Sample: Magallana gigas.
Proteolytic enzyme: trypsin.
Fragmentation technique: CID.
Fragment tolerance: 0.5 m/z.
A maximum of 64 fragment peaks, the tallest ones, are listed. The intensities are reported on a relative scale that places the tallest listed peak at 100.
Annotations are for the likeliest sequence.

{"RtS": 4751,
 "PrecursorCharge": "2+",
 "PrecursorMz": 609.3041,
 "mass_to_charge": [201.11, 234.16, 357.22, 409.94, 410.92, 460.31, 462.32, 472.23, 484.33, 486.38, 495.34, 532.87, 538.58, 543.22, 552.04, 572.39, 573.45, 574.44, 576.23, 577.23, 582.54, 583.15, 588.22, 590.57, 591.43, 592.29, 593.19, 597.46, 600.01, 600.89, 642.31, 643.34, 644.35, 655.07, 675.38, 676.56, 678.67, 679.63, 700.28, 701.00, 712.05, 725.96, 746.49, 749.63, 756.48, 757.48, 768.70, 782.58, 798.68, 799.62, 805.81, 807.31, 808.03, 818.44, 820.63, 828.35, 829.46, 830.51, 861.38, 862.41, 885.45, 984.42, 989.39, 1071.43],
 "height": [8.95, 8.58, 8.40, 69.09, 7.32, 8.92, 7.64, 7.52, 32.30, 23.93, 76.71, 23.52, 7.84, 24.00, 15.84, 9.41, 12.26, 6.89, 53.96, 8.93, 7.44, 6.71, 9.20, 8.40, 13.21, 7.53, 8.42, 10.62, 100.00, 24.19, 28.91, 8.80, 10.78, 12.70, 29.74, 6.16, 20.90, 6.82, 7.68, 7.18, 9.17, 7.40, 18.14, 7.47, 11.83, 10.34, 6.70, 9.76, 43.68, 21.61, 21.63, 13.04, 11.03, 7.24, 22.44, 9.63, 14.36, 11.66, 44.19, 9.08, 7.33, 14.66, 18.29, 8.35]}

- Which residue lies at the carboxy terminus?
  K = lysine.

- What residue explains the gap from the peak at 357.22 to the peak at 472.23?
  The residue mass of aspartate (D) is 115.03, which matches the gap of 115.01.

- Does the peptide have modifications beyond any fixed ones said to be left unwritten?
  Nope.

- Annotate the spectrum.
  201.11 -> a2, 234.16 -> y2, 357.22 -> b3, 462.32 -> y4, 472.23 -> b4, 495.34 -> y9^2+, 543.22 -> b5, 552.04 -> y10^2+, 576.23 -> y5, 577.23 -> y5 iso1, 600.01 -> parent-18^2+, 642.31 -> b6, 643.34 -> b6 iso1, 675.38 -> y6, 676.56 -> y6 iso1, 746.49 -> y7, 861.38 -> y8, 862.41 -> y8 iso1, 885.45 -> b8, 984.42 -> b9, 989.39 -> y9, 1071.43 -> b10

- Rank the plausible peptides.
  DIQDAVNEVSK
Estimated probability: 99%

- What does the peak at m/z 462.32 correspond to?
  The signal at m/z 462.32 is annotated y4: the last 4 residues (EVSK), charge 1+.

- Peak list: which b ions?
  b3, b4, b5, b6, b8, b9 and b10.